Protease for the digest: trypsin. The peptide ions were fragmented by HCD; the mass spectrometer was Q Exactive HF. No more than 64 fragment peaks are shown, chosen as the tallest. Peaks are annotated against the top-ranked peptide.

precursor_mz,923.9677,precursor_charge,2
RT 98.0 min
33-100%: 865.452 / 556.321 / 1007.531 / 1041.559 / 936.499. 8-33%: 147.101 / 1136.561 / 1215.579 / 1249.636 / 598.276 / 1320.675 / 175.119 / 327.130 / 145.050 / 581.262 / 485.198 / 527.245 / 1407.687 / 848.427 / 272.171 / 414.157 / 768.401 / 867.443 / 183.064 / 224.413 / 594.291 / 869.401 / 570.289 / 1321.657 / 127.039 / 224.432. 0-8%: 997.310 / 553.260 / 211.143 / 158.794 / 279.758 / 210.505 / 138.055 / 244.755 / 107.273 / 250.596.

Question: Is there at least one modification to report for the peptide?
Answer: None.

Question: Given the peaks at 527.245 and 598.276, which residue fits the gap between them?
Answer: Observed 71.031, residue mass 71.037, matched to alanine (A).

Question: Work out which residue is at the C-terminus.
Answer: Arginine (R)

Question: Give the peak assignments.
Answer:
ion	m/z
y1	175.119
y2	272.171
y5	556.321
y7	768.401
y8	865.452
y9	936.499
y10	1007.531
y11	1136.561
y12	1249.636
y13	1320.675
y17++	867.443
b2	211.143
b5	527.245
b6	598.276
y8-NH3	848.427
b6-NH3	581.262
a6	570.289
PDN internal	327.130
PDNSA internal	485.198
PPDGNL internal	594.291

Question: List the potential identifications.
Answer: LPDNSALEAAPPDGNLPR (confident)